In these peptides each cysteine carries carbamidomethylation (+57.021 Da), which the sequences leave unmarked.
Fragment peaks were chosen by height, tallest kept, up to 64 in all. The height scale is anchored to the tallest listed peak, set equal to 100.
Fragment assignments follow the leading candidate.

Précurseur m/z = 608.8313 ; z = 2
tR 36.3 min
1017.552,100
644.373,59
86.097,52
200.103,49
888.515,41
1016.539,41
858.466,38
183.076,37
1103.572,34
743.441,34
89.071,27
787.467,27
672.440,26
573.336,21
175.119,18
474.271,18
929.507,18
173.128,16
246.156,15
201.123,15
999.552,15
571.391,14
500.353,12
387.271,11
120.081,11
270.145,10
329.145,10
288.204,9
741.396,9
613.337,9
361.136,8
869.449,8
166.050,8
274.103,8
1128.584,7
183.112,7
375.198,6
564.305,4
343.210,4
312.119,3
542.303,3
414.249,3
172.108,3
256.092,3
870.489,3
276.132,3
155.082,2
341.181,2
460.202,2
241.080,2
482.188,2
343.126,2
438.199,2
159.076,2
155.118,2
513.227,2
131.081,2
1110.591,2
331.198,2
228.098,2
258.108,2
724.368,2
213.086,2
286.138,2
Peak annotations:
  175.12 y1 +R
  246.16 y2 +A
  375.20 y3 +E
  474.27 y4 +V
  573.34 y5 +V
  644.37 y6 +A
  743.44 y7 +V
  858.47 y8 +D
  929.51 y9 +A
  1016.54 y10 +S
  1103.57 y11 +S
  201.12 b2 +IS
  183.11 b2-H2O
  270.15 b3-H2O
  341.18 b4-H2O
  173.13 a2
  131.08 int(SA-CO)
  159.08 int(SA)
  256.09 int(SAD-H2O)
  274.10 int(SAD)
  286.14 int(ADV)
  361.14 int(SSAD)
  86.10 imm(L/I)
Candidates:
1. ISSADVAVVEAR: confident
Precursor mass error: +1.8 ppm
Matched intensity: 47%
Cleavages seen: 11 of 11
Protein: Eukaryotic translation initiation factor 3 subunit B (PRT1, A0A8S9A3D2)
Protein positions: 646-657
Organism: Sordaria macrospora
Neutral mass: 1215.648 Da
Order taken from the database: none

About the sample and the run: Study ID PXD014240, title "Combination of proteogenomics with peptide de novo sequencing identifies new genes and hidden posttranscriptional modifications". Sample organism: Sordaria macrospora. Conditions of this sample: strain: R19027 (wild type); genotype: wild type; genome: PRJNA391581; material: mycelium; time: 7 days; medium: BMM liquid medium; method: trypsin digestion, pH 8. Proteolytic enzyme: trypsin.